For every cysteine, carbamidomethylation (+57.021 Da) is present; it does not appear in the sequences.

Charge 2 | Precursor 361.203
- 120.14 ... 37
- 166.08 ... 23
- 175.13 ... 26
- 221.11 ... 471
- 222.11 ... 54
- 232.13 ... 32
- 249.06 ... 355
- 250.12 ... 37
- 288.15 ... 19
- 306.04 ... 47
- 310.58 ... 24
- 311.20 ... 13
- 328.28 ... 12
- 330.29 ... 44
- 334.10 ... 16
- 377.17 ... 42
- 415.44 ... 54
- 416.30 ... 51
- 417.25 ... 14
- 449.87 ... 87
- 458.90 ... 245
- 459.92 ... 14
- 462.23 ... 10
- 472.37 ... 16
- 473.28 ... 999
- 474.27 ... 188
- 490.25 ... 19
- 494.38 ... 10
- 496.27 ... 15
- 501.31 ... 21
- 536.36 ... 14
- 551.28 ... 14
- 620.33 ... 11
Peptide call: TFGAIGR
Assignment confidence: 99%
Modifications: none; Molecular formula: C32H52N10O9; Intensity explained: 74%; Cleavages seen: 6 of 6; Measured neutral mass: 720.391 Da
Assignments:
- 120.14 ... 37 "imm(F)"
- 166.08 ... 23 "?"
- 175.13 ... 26 "y1"
- 221.11 ... 471 "a2"
- 222.11 ... 54 "?"
- 232.13 ... 32 "y2"
- 249.06 ... 355 "b2"
- 250.12 ... 37 "?"
- 288.15 ... 19 "?"
- 306.04 ... 47 "b3"
- 310.58 ... 24 "y6²⁺"
- 311.20 ... 13 "?"
- 328.28 ... 12 "?"
- 330.29 ... 44 "?"
- 334.10 ... 16 "?"
- 377.17 ... 42 "b4"
- 415.44 ... 54 "?"
- 416.30 ... 51 "?"
- 417.25 ... 14 "?"
- 449.87 ... 87 "?"
- 458.90 ... 245 "?"
- 459.92 ... 14 "?"
- 462.23 ... 10 "?"
- 472.37 ... 16 "?"
- 473.28 ... 999 "y5"
- 474.27 ... 188 "y5 13C"
- 490.25 ... 19 "b5"
- 494.38 ... 10 "?"
- 496.27 ... 15 "?"
- 501.31 ... 21 "?"
- 536.36 ... 14 "?"
- 551.28 ... 14 "?"
- 620.33 ... 11 "?"

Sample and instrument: Conditions of this sample: organism: Mus musculus gut microbiota; material: stool; treatment: 15N-labelled diet; mixture: labelled sample plus unlabelled day 0 reference. Proteolysis: trypsin. Fragment spectra were generated by CID and measured on LTQ Orbitrap Elite. MS2 resolution: low (0.5 m/z tolerance).